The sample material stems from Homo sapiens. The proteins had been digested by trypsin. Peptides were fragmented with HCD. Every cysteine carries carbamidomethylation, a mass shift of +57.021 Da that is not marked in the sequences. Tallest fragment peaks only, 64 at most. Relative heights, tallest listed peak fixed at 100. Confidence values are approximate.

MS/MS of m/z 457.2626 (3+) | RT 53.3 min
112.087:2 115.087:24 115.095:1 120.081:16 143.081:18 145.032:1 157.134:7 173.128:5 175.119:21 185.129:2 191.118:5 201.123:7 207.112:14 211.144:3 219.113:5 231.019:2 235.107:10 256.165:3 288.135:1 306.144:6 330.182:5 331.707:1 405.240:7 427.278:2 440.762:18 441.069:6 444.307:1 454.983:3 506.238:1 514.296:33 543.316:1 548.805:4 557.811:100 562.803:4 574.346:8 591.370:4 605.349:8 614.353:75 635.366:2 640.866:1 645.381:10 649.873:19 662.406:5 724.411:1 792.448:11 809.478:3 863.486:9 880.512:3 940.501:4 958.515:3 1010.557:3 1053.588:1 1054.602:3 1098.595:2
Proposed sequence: AALSFAFAFLRR
P(correct): 99%
Error: -0.5 ppm
Share of listed intensity explained: 91%
Cleavages seen: 10 of 11
From protein: E3 ubiquitin-protein ligase HERC2 (HERC2, O95714)
Taxon: Homo sapiens
Precursor neutral mass: 1368.766 Da
Assignments: 112.087 = imm R-17, 115.087 = a2, 120.081 = imm F, 143.081 = b2, 157.134 = internal AL-28, 173.128 = internal LS-28, 175.119 = y1, 185.129 = internal AL, 191.118 = internal FA-28, 201.123 = internal LS, 207.112 = internal SF-28, 219.113 = internal FA, 235.107 = internal SF, 256.165 = b3, 288.135 = internal SFA-18, 306.144 = internal SFA, 331.707 = y5^2, 405.240 = y6^2, 427.278 = y3-17, 440.762 = y7^2, 444.307 = y3, 514.296 = y8^2, 548.805 = y9-18^2, 557.811 = y9^2, 574.346 = y4-17, 591.370 = y4, 605.349 = y10-18^2, 614.353 = y10^2, 640.866 = y11-18^2, 645.381 = y5-17, 649.873 = y11^2, 662.406 = y5, 792.448 = y6-17, 809.478 = y6, 863.486 = y7-17, 880.512 = y7, 1010.557 = y8-17